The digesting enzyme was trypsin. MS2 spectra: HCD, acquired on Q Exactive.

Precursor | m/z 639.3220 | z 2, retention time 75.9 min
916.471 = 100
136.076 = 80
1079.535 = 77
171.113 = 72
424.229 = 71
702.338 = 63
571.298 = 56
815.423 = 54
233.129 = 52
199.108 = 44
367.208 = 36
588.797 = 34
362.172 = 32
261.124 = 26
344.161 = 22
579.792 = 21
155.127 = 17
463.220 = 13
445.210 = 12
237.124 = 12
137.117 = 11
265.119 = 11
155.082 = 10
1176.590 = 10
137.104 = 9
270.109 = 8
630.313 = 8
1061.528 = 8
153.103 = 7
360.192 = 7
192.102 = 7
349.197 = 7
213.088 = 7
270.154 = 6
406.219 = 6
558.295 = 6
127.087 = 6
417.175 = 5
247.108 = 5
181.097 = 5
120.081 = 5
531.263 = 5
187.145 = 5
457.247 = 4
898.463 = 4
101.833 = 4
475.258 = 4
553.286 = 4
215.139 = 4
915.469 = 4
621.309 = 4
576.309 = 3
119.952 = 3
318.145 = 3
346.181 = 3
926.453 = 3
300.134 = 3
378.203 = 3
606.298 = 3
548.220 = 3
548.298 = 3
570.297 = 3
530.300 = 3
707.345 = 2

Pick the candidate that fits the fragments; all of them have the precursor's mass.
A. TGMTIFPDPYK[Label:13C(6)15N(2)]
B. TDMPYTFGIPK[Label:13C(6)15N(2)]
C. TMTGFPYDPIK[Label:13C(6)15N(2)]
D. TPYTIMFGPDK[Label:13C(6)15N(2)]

D: TPYTIMFGPDK[Label:13C(6)15N(2)]. Per candidate, the matched b and y ions number 3 for A, 3 for B, 3 for C and 16 for D.

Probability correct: 99%
Peaks accounted for: F immonium at 120.081, int(GP-CO) at 127.087, Y immonium at 136.076, y1-H2O at 137.117, int(GP) at 155.082, y1 at 155.127, a2 at 171.113, b2-H2O at 181.097, int(TI-CO) at 187.145, b2 at 199.108, int(PD) at 213.088, int(TI) at 215.139, int(PY-CO) at 233.129, int(YT-CO) at 237.124, int(YT-H2O) at 247.108, int(PY) at 261.124, int(YT) at 265.119, int(GPD) at 270.109, y2 at 270.154, b3-H2O at 344.161, int(TIM) at 346.181, y3-H2O at 349.197, int(YTI-H2O) at 360.192, b3 at 362.172, y3 at 367.208, int(YTI) at 378.203, y4-H2O at 406.219, int(FGPD) at 417.175, y4 at 424.229, b4-H2O at 445.210, b4 at 463.220, int(PYTI) at 475.258, y9-H2O²⁺ at 531.263, y5-H2O at 553.286, b5-H2O at 558.295, y5 at 571.298, b5 at 576.309, y10-H2O²⁺ at 579.792, y10²⁺ at 588.797, int(PYTIM) at 606.298, precursor-H2O²⁺ at 630.313, y6 at 702.338, b6 at 707.345, y7 at 815.423, y8-H2O at 898.463, y8 at 916.471, y9-H2O at 1061.528, y9 at 1079.535, y10 at 1176.590